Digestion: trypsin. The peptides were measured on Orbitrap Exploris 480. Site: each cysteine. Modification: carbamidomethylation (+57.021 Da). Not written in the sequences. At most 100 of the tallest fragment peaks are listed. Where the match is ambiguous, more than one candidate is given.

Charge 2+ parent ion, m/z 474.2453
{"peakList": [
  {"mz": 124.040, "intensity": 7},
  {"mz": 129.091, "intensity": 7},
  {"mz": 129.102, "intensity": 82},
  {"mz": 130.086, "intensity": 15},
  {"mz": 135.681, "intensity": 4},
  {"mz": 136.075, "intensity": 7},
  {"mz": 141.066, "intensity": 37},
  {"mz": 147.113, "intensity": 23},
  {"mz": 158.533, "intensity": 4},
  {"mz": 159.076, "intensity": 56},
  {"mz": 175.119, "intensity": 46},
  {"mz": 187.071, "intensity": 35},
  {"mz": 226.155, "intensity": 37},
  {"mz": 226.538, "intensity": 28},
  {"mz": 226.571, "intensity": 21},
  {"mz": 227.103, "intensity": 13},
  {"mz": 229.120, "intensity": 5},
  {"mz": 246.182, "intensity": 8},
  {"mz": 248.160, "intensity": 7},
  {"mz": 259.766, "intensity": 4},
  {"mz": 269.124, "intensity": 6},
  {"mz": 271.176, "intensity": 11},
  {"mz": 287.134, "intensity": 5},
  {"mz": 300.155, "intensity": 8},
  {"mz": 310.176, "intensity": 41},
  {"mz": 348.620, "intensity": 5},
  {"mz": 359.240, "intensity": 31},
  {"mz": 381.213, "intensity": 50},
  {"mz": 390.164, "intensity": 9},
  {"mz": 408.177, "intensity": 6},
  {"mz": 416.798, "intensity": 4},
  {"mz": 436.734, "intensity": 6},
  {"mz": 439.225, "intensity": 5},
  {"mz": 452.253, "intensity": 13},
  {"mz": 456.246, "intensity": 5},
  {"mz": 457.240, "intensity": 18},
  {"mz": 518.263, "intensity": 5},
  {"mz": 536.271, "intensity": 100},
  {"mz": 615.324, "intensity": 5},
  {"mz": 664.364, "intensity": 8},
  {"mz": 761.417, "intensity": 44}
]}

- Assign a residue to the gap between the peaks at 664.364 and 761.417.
  Peak-to-peak difference 97.053; matches proline (P), residue mass 97.053.

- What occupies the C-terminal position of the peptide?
  Lysine, K.

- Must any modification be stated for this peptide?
  None.

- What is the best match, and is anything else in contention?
  GEPKPEYK (secure)

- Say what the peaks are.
  y1 at 147.113, y2 at 310.176, y4 at 536.271, y5 at 664.364, y6 at 761.417, y6 2+ at 381.213, b2 at 187.071, y1-H2O at 129.102, y1-NH3 at 130.086, y4-H2O at 518.263, a2 at 159.076, int(PK) at 226.155, int(EP) at 227.103, int(PEY) at 390.164, int(EPKP) at 452.253, Y immonium at 136.075

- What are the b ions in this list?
  b2.

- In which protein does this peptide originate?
  ABC transporter substrate-binding protein (ENT78_03005, A0A7V4KCE9, Fervidobacterium pennivorans), residues 162 to 169; the same sequence is also encoded elsewhere (other genes: 3).

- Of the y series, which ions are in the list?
  y1, y2, y4, y5 and y6.